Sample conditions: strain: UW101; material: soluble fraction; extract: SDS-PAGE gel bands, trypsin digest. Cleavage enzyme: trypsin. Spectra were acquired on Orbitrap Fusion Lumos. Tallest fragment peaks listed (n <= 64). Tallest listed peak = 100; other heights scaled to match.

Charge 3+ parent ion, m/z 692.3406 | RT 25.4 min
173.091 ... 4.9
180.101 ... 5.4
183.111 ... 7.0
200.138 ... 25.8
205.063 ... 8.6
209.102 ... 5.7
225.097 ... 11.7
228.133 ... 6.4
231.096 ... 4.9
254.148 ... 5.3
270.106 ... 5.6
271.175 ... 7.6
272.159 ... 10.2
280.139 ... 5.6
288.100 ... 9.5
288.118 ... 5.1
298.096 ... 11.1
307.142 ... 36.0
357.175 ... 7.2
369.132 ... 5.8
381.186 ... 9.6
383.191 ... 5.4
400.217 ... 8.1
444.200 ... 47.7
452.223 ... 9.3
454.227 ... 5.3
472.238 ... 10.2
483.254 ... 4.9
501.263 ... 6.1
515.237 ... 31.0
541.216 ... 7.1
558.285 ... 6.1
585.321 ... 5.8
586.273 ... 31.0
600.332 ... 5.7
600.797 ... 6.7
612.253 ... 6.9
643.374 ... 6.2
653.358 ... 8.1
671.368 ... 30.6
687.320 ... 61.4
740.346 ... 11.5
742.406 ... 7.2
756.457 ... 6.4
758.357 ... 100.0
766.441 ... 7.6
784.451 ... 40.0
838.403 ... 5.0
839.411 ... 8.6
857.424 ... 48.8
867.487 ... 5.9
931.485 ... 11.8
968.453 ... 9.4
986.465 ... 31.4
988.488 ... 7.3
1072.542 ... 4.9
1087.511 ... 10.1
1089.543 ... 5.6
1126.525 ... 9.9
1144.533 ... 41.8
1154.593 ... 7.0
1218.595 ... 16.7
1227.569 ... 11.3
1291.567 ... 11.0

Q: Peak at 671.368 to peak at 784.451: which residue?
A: The two peaks differ by 113.083; this matches leucine or isoleucine (L/I), residue mass 113.084.

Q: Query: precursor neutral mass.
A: Applying (m/z − 1.00728) × 3 yields 2074.000 Da.

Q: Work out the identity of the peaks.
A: y2 +C(cam)K 307.142 | y3 +H 444.200 | y4 +A 515.237 | y5 +A 586.273 | y6 +T 687.320 | y7 +A 758.357 | y8 +V 857.424 | y9 +E 986.465 | y10 +T 1087.511 | y11 +G 1144.533 | y12 +M(ox) 1291.567 | y16++ 838.403 | b2 +AK 200.138 | b3 +A 271.175 | b4 +E 400.217 | b5 +T 501.263 | b6 +G 558.285 | b7 +L 671.368 | b8 +L 784.451 | b9 +M(ox) 931.485 | b12 +GTE 1218.595 | y7-H2O 740.346 | y8-H2O 839.411 | y9-H2O 968.453 | y11-H2O 1126.525 | y12-CH4SO 1227.569 | b2-NH3 183.111 | b3-NH3 254.148 | b4-NH3 383.191 | b5-H2O 483.254 | b7-H2O 653.358 | b8-H2O 766.441 | b9-CH4SO 867.487 | b12-CH4SO 1154.593 | b12-H2O++ 600.797 | a7 643.374 | a8 756.457 | int(AT) 173.091 | int(M(ox)G) 205.063 | int(AH) 209.102 | int(ET) 231.096 | int(ETG-H2O) 270.106 | int(TGL) 272.159 | int(AAH) 280.139 | int(ETG) 288.118 | int(HC(cam)) 298.096 | int(AHC(cam)) 369.132 | int(TAAH) 381.186

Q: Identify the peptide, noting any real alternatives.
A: AKAETGLLM(ox)GTEVATAAHC(cam)K - confident, 99%

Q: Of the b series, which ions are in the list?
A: b2, b3, b4, b5, b6, b7, b8, b9 and b12.

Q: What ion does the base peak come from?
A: Ion y7 is the peak at m/z 758.357: the last 7 residues (ATAAHCK), charge 1+.